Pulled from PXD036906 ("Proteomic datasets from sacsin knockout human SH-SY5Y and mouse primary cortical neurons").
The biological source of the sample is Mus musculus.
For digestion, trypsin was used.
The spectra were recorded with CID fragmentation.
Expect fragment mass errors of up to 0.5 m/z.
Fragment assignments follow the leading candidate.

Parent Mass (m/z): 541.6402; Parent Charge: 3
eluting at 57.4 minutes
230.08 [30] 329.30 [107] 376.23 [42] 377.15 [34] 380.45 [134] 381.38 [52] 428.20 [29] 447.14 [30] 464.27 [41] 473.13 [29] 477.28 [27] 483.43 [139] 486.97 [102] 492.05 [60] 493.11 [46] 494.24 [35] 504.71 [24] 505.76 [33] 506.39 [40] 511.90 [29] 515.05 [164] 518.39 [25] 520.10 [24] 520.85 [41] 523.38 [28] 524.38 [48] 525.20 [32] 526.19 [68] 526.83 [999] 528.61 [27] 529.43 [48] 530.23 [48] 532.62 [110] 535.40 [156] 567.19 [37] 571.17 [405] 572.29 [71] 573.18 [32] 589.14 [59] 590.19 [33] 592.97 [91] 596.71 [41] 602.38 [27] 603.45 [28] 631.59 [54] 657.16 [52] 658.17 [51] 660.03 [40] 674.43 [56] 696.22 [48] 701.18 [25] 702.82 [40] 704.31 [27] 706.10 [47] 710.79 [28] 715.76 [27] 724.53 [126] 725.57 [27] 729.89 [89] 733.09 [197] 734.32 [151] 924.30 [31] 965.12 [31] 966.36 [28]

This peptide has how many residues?
A total of 11 residues.

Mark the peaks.
y8^2 = 526.83, b3 = 571.17, prec-H2O^3 = 535.40, y7^2 = 483.43, b10^2 = 724.53, b8^2 = 592.97, b3+i = 572.29, y5 = 696.22, y4 = 567.19, a2 = 428.20

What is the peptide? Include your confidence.
  [+229.1629]-LLDSLREQYTR (very strong, 99%)